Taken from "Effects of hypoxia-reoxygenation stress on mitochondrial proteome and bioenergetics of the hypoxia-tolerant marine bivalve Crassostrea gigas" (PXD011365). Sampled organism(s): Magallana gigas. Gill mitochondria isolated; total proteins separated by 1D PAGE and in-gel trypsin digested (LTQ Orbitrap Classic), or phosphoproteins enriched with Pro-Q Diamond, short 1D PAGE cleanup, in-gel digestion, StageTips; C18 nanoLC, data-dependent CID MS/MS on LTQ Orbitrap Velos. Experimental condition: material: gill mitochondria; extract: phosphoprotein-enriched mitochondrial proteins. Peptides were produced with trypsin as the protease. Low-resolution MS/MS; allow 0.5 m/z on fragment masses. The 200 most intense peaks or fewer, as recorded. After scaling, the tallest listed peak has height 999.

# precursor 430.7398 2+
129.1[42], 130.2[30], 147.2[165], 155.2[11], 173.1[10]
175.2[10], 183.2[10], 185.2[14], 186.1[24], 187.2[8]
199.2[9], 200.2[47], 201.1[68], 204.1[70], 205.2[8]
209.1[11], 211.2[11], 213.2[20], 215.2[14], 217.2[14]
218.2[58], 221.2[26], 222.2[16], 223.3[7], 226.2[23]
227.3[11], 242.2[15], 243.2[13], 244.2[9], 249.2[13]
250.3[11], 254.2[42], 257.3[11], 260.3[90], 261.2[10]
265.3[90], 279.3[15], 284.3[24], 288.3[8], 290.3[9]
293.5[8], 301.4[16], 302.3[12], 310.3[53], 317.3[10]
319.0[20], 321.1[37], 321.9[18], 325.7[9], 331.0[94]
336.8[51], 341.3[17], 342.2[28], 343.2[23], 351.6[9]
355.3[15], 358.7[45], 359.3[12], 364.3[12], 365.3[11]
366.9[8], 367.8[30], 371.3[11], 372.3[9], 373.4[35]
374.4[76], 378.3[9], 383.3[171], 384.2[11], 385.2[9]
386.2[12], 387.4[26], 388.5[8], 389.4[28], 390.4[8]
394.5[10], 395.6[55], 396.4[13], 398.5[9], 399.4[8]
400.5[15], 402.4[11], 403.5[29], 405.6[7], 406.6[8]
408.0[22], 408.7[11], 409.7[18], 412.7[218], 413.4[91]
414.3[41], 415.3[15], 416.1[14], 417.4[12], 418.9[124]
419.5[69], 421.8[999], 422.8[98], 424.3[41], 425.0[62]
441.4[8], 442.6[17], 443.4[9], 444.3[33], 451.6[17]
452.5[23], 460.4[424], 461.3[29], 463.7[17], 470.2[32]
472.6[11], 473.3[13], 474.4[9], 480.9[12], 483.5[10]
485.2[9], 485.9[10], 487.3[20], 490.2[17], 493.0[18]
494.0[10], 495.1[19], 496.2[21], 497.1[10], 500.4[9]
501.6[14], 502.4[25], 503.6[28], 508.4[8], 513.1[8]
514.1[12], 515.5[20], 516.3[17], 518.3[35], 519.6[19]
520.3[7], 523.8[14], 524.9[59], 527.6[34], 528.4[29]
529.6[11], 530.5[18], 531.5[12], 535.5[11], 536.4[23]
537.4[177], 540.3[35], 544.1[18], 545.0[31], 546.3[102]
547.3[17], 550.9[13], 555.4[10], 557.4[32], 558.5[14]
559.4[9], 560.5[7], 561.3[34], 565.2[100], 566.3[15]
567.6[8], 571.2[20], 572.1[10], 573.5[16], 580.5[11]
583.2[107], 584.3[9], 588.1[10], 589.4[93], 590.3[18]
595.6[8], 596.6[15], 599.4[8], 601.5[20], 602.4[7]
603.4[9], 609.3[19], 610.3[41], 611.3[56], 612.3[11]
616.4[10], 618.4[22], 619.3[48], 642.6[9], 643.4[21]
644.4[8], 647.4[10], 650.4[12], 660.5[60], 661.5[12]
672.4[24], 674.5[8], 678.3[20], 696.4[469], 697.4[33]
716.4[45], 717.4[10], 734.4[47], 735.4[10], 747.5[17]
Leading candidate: EAAESILK
Conf.: high, 98%
Mods: none
Formula: C37H65N9O14
Monoisotopic mass: 859.4651 Da
Error: -0.1 ppm
Matched intensity: 41%
Bonds covered: 5 of 7
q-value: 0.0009
Neutral mass: 859.465 Da
Residues the ladder does not order: E1-A2, S5-I6
Assignments:
y1-H2O	129.1
y1	147.2
b2	201.1
b3-H2O	254.2
y2	260.3
y6 2+	331.0
b4-H2O	383.3
b4-H2O isotope	384.2
parent-H2O 2+	421.8
y4	460.4
y4 isotope	461.3
b5-H2O	470.2
b6-H2O	583.2
b6-H2O isotope	584.3
y5	589.4
y5 isotope	590.3
y6-NH3	643.4
y6-NH3 isotope	644.4
y6	660.5
y6 isotope	661.5
b7-H2O	696.4
b7-H2O isotope	697.4